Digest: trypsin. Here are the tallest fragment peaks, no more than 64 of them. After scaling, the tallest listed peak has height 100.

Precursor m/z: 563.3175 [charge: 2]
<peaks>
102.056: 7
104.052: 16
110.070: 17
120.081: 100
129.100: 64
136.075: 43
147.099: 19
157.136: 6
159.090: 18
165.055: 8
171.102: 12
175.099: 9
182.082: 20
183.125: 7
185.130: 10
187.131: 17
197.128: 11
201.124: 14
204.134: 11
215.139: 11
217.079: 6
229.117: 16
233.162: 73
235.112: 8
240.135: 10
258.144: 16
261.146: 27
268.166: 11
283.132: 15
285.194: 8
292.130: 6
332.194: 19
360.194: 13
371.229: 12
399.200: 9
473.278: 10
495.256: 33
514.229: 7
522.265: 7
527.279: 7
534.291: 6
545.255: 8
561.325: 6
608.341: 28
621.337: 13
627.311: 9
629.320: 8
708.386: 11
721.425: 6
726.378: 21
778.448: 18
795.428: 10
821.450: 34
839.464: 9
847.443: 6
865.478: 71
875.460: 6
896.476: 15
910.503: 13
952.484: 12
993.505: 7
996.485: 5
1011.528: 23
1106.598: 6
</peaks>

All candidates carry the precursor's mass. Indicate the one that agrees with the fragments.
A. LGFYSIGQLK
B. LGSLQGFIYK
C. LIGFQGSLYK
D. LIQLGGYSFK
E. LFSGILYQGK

E: LFSGILYQGK. Compare the matched b and y ions: 0 for A, 2 for B, 0 for C, 0 for D and 7 for E.

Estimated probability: 0.99
Labelled peaks: {"120.081": "imm F", "136.075": "imm Y", "204.134": "y2", "233.162": "a2", "240.135": "internal-SGI-H2O", "258.144": "internal-SGI", "292.130": "internal-FSG", "332.194": "y3", "371.229": "internal-SGIL", "495.256": "y4", "608.341": "y5", "721.425": "y6", "778.448": "y7", "865.478": "y8"}